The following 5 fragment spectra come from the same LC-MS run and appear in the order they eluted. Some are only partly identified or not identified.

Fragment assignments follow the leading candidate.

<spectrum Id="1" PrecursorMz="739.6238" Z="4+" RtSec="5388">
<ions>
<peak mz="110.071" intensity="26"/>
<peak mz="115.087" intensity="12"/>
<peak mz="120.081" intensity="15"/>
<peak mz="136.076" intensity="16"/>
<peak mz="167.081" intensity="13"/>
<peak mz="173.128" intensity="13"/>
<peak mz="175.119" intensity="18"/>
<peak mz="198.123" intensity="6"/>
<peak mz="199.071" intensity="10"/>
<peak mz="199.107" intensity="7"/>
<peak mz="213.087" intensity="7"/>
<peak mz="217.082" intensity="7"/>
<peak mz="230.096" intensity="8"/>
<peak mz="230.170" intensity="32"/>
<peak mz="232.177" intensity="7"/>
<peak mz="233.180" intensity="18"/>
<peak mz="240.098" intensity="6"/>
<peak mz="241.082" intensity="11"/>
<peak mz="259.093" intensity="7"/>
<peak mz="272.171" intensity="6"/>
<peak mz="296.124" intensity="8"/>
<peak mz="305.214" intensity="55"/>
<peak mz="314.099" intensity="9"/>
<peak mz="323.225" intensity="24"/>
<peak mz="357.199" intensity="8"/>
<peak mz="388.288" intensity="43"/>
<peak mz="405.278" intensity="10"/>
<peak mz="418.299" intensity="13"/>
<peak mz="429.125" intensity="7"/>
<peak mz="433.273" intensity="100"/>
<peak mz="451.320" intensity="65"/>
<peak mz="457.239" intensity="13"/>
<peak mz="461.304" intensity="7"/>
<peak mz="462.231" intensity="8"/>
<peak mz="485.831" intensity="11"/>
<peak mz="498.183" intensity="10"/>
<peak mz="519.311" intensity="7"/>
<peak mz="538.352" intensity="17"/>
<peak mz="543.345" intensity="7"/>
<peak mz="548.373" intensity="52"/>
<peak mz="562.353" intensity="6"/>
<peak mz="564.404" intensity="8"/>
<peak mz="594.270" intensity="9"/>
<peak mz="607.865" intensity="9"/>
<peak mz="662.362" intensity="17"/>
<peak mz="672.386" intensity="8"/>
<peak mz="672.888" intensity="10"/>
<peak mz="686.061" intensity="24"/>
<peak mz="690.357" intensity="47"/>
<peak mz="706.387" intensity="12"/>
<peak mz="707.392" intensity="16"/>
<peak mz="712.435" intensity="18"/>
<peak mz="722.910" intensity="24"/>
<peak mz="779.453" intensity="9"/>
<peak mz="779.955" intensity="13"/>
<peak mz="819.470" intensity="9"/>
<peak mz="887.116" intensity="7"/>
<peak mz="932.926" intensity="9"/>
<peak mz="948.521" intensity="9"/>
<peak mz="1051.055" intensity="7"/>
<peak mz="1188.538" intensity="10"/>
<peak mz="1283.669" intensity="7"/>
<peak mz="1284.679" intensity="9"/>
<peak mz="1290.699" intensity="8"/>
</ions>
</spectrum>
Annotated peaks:
451.320: y1 +K[TMTpro]
538.352: y2 +S
485.831: y3²⁺ +K[TMTpro]
543.345: y4²⁺ +D
607.865: y5²⁺ +E
672.386: y6²⁺ +E
722.910: y7²⁺ +T
779.453: y8²⁺ +I
433.273: b1 +[TMTpro]-Q
690.357: b3 +PC[Carbamidomethyl]
405.278: a1
662.362: a3
305.214: whole tag
672.888: y6²⁺ 13C
779.955: y8²⁺ 13C
Peptide: [TMTpro]-QPC[Carbamidomethyl]PSES[Phospho]DIITEEDK[TMTpro]SK[TMTpro], probability 0.50; else [TMTpro]-QPC[Carbamidomethyl]PS[Phospho]ESDIITEEDK[TMTpro]SK[TMTpro], probability 0.45
Same sequence; the site is what is uncertain.
Observed mass: 2954.466 Da

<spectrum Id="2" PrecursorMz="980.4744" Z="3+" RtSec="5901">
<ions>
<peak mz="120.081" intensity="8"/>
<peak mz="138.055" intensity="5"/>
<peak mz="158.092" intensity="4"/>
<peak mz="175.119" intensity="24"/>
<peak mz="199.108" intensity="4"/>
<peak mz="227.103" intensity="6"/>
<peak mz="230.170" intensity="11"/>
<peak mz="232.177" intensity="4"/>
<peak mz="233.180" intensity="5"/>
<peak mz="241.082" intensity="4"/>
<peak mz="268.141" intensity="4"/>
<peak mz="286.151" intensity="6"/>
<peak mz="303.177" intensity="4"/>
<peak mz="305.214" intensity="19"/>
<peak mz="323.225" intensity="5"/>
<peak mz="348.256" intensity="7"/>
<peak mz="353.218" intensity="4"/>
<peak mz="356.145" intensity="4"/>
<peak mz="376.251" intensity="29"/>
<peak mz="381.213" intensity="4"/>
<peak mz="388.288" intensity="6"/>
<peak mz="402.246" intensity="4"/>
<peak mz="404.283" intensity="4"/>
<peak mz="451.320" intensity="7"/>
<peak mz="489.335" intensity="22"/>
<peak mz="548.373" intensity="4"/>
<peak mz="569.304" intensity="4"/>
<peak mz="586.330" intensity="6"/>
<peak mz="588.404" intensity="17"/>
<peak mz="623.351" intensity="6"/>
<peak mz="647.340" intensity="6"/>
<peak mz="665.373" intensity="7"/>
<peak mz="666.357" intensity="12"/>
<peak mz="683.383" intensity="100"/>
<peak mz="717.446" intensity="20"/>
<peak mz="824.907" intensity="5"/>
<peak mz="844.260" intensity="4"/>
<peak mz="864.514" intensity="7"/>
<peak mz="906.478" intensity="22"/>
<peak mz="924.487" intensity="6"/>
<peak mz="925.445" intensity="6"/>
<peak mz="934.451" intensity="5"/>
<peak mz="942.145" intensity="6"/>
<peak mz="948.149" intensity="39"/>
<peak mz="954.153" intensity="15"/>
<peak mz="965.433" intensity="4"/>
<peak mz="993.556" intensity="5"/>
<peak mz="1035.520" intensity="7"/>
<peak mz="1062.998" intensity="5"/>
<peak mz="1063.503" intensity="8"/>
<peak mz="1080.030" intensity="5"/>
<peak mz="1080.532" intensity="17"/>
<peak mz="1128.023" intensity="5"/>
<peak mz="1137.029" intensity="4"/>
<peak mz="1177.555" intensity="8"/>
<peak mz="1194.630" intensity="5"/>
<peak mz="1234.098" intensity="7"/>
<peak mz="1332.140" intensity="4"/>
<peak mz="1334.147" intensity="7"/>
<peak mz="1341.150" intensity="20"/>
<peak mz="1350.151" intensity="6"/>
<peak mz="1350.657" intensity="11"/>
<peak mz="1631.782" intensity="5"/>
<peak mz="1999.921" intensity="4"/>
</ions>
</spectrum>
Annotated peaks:
175.119: y1 +R
303.177: y2 +Q
402.246: y3 +V
586.330: y5 +PS
683.383: y6 +P
376.251: b1 +[TMTpro]-A
489.335: b2 +L
588.404: b3 +V
717.446: b4 +E
864.514: b5 +F
993.556: b6 +E
1194.630: b8 +SN
1177.555: b18²⁺
158.092: y1-NH3
286.151: y2-NH3
569.304: y5-NH3
665.373: y6-H2O
666.357: y6-NH3
906.478: y9-H3PO4
1035.520: y10-H3PO4
1062.998: y19-H3PO4²⁺
1080.030: b17-H3PO4²⁺
348.256: a1
199.108: int PE-CO
227.103: int PE
356.145: int PEE
381.213: int PPSV
120.081: Imm-F
305.214: whole tag
1063.503: y19-H3PO4²⁺ 13C
Peptide: [TMTpro]-ALVEFESNPEETREPGS[Phospho]PPSVQR, probability 0.95
PTMs: a TMTpro tag on the N-terminus and phosphorylation on S17
Formula: C117[13C]7H197N32[15N]2O46P
Explained intensity: 60%
Observed mass: 2938.401 Da

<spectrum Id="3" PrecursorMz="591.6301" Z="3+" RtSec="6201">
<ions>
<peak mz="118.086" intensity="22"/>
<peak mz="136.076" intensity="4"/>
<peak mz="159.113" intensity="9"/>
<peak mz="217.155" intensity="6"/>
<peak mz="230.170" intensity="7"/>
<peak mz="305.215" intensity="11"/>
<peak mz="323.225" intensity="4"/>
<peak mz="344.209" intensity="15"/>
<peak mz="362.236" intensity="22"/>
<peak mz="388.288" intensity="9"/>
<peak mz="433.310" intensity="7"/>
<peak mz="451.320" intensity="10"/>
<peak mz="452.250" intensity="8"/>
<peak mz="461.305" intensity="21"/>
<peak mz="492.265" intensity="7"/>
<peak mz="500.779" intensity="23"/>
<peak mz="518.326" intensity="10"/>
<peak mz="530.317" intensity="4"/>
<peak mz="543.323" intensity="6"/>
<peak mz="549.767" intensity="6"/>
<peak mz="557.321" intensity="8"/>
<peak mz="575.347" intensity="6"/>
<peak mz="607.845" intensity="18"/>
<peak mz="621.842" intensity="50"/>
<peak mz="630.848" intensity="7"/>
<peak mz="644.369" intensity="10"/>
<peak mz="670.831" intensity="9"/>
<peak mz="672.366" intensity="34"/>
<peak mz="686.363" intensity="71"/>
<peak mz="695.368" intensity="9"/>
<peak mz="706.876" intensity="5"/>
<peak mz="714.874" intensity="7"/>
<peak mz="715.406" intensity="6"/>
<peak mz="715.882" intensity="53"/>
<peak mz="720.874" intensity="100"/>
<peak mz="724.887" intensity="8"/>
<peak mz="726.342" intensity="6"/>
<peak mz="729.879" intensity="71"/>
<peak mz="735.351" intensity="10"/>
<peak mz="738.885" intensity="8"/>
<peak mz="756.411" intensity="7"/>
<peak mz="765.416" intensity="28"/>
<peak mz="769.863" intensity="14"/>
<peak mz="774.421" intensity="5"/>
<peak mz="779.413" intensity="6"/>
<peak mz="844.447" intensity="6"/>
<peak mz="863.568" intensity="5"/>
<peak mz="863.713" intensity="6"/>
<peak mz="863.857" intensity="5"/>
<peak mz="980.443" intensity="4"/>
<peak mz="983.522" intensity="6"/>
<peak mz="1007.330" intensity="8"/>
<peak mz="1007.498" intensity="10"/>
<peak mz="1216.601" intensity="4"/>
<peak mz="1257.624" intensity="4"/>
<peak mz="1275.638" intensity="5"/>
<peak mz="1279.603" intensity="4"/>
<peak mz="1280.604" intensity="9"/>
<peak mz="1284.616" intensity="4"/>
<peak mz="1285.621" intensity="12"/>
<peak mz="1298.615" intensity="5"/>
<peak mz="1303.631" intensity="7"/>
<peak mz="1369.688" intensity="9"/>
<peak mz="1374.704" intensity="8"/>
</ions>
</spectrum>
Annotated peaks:
118.086: y1 +V
217.155: y2 +V
362.236: b1 +[TMTpro]-G
461.305: b2 +V
518.326: b3 +G
575.347: b4 +G
549.767: b8²⁺
670.831: b10²⁺ +LE
735.351: b11²⁺ +E
644.369: b5-H3PO4
715.406: b6-H3PO4
844.447: b7-H3PO4
500.779: b8-H3PO4²⁺
557.321: b9-H3PO4²⁺
621.842: b10-H3PO4²⁺
686.363: b11-H3PO4²⁺
726.342: b11-H2O²⁺
729.879: b12-H3PO4²⁺
769.863: b12-H2O²⁺
779.413: b13-H3PO4²⁺
433.310: a2
305.215: whole tag
Peptide: [TMTpro]-GVGGS[Phospho]AERLEESVV, probability 0.99
PTMs: a TMTpro tag on the N-terminus and phosphorylation on S5
Formula: C65[13C]7H123N18[15N]2O29P
Explained intensity: 45%
Observed mass: 1771.868 Da

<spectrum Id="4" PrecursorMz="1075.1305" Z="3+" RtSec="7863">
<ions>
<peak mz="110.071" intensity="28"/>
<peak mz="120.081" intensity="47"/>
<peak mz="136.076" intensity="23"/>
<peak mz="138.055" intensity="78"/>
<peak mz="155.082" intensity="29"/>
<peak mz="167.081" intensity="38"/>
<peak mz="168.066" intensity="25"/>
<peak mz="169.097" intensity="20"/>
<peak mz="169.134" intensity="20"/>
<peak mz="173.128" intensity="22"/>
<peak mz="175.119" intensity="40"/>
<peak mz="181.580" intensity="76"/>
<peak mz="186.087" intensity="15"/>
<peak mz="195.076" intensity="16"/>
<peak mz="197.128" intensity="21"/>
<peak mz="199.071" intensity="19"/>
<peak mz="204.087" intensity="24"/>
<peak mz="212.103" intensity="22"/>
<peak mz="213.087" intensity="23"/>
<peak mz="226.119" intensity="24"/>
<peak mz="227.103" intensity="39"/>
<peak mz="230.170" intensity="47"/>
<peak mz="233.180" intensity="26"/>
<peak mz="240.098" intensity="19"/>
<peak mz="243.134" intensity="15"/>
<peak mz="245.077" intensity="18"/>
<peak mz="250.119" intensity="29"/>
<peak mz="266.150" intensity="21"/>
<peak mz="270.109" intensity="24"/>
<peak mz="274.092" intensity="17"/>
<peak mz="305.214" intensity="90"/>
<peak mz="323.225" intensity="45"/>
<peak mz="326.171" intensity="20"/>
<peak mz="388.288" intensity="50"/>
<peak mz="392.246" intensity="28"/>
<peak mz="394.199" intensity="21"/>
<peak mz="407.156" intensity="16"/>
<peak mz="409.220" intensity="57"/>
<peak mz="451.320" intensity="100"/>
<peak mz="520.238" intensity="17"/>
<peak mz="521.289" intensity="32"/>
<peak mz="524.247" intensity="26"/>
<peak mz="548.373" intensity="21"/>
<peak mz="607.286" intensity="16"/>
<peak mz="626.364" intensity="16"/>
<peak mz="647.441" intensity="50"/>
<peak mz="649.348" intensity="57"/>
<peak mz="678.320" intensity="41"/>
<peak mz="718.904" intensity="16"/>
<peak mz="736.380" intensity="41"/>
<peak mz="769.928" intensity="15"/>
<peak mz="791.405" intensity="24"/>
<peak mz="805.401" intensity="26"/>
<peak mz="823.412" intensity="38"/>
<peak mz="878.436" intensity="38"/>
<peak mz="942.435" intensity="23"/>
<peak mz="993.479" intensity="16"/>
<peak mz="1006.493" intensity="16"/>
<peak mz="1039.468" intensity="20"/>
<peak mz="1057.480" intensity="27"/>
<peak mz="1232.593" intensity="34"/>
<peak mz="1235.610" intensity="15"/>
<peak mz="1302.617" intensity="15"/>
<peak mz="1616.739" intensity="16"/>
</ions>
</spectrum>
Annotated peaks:
175.119: y1 +R
409.220: y3 +FS
524.247: y4 +D
942.435: y8
392.246: b1 +[TMTpro]-S
521.289: b2 +E
649.348: b3 +Q
736.380: b4 +S
823.412: b5 +S
1057.480: b7 +M[Oxidation]S
607.286: y5-CH4SO
678.320: y6-CH4SO
791.405: y7-CH4SO
878.436: y8-CH4SO
1006.493: y9-CH4SO
1232.593: y11-CH4SO
805.401: b5-H2O
993.479: b7-CH4SO
1039.468: b7-H2O
1235.610: b9-CH4SO
120.081: Imm-F
305.214: whole tag
Peptide: [TMTpro]-SEQSSM[Oxidation]SIEFGQES[Phospho]PEQSLAM[Oxidation]DFSR, probability 0.45; else [TMTpro]-SEQSSM[Oxidation]S[Phospho]IEFGQESPEQSLAM[Oxidation]DFSR, probability 0.40
Same sequence; the site is what is uncertain.
Observed mass: 3222.370 Da

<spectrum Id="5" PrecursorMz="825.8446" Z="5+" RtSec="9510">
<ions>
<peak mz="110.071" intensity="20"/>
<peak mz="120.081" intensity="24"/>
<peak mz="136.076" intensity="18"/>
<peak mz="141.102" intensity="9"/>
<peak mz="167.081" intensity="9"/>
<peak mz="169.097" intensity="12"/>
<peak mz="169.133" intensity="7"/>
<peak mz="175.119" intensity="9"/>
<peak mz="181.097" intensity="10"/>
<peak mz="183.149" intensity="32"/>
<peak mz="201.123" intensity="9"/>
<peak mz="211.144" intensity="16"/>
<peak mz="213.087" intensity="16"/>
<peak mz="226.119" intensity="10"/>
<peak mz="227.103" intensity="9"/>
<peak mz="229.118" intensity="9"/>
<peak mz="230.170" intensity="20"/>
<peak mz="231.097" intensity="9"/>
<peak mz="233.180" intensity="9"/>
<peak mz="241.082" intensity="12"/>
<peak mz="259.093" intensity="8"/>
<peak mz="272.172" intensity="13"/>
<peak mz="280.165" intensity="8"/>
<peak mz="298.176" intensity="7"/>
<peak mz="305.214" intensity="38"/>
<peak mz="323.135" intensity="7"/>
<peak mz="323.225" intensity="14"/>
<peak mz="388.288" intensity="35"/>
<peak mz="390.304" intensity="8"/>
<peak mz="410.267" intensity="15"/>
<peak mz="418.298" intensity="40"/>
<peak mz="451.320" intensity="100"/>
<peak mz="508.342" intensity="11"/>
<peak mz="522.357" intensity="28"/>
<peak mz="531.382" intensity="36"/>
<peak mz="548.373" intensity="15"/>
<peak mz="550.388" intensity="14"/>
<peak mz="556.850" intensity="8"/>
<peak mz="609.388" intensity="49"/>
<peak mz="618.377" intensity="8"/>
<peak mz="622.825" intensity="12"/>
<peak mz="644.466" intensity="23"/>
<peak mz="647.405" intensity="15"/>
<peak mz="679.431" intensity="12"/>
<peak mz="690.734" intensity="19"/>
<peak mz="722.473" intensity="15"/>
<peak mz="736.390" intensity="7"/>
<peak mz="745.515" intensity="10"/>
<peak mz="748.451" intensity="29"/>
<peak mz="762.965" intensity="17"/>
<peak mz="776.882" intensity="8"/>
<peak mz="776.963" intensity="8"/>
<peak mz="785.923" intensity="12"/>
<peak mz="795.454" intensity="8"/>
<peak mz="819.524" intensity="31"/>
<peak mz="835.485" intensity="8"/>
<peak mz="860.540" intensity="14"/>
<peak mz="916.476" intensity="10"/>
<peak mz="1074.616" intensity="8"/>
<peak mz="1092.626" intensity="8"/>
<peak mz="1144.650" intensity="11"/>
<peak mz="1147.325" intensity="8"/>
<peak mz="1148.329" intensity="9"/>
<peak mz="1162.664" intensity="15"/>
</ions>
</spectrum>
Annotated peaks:
451.320: y1 +K[TMTpro]
550.388: y2 +V
679.431: y3 +E
762.965: y8²⁺
418.298: b1 +[TMTpro]-L
647.405: b3 +TQ
748.451: b4 +T
835.485: b5 +S
390.304: a1
305.214: whole tag
Peptide: [TMTpro]-LTQTSS[Phospho]TEQLNVLETETEVLNK[TMTpro]EAVEVK[TMTpro], probability 0.55; else [TMTpro]-LTQTSST[Phospho]EQLNVLETETEVLNK[TMTpro]EAVEVK[TMTpro], probability 0.20; else [TMTpro]-LTQTS[Phospho]STEQLNVLETETEVLNK[TMTpro]EAVEVK[TMTpro], probability 0.05
Same sequence; the site is what is uncertain.
Observed mass: 4124.187 Da

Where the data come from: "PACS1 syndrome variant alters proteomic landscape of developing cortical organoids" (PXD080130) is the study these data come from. Origin (species): Homo sapiens. Organoids were sonicated and digested with trypsin on S-Traps, then labelled in five TMTpro 16-plexes with a pooled reference channel. Peptides were split for high-pH reverse-phase fractionation (8 fractions) and Fe-NTA phosphopeptide enrichment (5 fractions), then analysed on an Orbitrap Fusion Lumos. Conditions of this sample: material: cortical organoids. Digestion protease: trypsin. Run on Orbitrap Fusion Lumos, fragmented with HCD.